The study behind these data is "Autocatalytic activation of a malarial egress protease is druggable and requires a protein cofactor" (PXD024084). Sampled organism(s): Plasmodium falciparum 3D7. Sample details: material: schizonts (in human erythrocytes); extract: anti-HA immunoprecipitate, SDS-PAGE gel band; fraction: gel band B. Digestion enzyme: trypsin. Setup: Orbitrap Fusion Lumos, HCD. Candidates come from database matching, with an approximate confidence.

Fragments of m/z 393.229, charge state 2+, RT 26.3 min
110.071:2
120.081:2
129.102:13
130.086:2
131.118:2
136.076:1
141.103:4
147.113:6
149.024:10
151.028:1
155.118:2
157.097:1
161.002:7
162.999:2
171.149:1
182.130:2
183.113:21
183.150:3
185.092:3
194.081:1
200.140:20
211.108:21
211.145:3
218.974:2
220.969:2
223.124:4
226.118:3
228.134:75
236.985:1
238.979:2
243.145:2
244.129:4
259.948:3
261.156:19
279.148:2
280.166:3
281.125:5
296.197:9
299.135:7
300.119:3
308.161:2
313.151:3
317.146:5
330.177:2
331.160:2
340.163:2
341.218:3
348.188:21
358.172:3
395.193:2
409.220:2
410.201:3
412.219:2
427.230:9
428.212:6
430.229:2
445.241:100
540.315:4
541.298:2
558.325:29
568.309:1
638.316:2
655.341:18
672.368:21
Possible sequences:
1. LNLPSNK	0.99
PTMs: none
Chemical formula: C34H60N10O11
Backbone bonds with an ion: 6 of 6
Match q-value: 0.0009
Neutral mass: 784.443 Da
Specificity: one end was not made by the enzyme
Order not fixed by the main ion series: none
Fragment ions: y4 445.241, b2 228.134, y5 558.325, y3 348.188, b2-NH3 211.108, y6 672.368, a2 200.140, y2 261.156, y6-NH3 655.341, y1-H2O 129.102, y4-H2O 427.230, internal PSN 299.135, y1 147.113, y4-NH3 428.212, internal PSN-H2O 281.125, y2-NH3 244.129, y5-H2O 540.315, y4(2+) 223.124, internal PS 185.092, internal LP 211.145, b3 341.218, internal LP-CO 183.150, y3-H2O 330.177, y1-NH3 130.086, internal NLPS 412.219, y3-NH3 331.160, y2-H2O 243.145, y5-NH3 541.298, internal PS-CO 157.097